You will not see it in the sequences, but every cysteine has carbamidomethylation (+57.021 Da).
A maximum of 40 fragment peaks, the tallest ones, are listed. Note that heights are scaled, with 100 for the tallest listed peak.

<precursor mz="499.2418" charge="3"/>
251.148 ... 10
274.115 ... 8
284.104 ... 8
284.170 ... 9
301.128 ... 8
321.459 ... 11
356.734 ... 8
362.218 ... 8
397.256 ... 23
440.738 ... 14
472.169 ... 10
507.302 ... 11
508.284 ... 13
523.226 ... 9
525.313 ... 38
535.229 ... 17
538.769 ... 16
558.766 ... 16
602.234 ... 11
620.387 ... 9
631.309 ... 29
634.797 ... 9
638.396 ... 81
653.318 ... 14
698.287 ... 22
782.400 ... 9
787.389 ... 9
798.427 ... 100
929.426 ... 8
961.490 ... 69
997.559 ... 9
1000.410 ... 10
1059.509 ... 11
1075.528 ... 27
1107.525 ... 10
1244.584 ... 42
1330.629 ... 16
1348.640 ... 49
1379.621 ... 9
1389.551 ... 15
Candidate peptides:
1. FSWNYCLQIHK [0.99]
Matched intensity: 70%
Bonds covered: 9 of 10
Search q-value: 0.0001
Assigned peaks: 798.427 (y6), 638.396 (y5), 961.490 (y7), 1348.640 (y10), 1244.584 (y9-NH3), 525.313 (y4), 631.309 (y9++), 1075.528 (y8), 397.256 (y3), 698.287 (b5), 535.229 (b4), 1330.629 (y10-H2O), 508.284 (y4-NH3), 507.302 (y4-H2O), 251.148 (int. IH), 284.170 (y2), 301.128 (int. WN)

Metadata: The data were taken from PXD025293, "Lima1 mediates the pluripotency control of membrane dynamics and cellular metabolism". Sample organism: Mus musculus. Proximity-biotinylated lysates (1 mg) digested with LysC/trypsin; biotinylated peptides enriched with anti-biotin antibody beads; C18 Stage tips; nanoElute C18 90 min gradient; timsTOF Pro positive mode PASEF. Experimental condition: treatment: proximity-dependent biotinylation of Lima1 interactors; extract: anti-biotin antibody enrichment of biotinylated peptides. The peptides result from digestion with trypsin. Data were collected on timsTOF Pro. The peak lists were processed by MaxQuant, which moves fragments of known charge to their 1+ m/z.